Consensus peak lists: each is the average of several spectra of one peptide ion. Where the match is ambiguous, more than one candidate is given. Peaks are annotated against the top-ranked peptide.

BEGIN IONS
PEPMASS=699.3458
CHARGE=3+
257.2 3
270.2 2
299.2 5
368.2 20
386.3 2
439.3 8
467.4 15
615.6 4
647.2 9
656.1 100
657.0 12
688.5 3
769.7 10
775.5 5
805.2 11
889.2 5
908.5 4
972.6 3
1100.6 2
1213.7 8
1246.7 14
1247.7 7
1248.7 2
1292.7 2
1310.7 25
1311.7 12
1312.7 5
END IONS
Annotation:
y6 688.5
y7 +S 775.5
y11 1213.7
y12 +P 1310.7
y12++ 656.1
y15++ +GAV 769.7
y16++ +A 805.2
y18++ +PA 889.2
y2-H2O 257.2
y3-NH3 386.3
y12-H2O 1292.7
y12-H2O++ 647.2
y12 13C 1311.7
Assignment: DGFPAAGAVPPM(ox)GHSTALQQK - fairly confident
Elemental formula: C91H142N26O29S; Calculated monoisotopic mass: 2095.0157 Da; Matched intensity: 66%; Residues whose order the peaks leave open: D1-F3, P4-A5, G7-V9, P11-H14, T16-K21

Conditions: The biological material was derived from Zea mays. Frag. method: HCD. Fragments were measured at unit resolution, so match them within 0.5 m/z.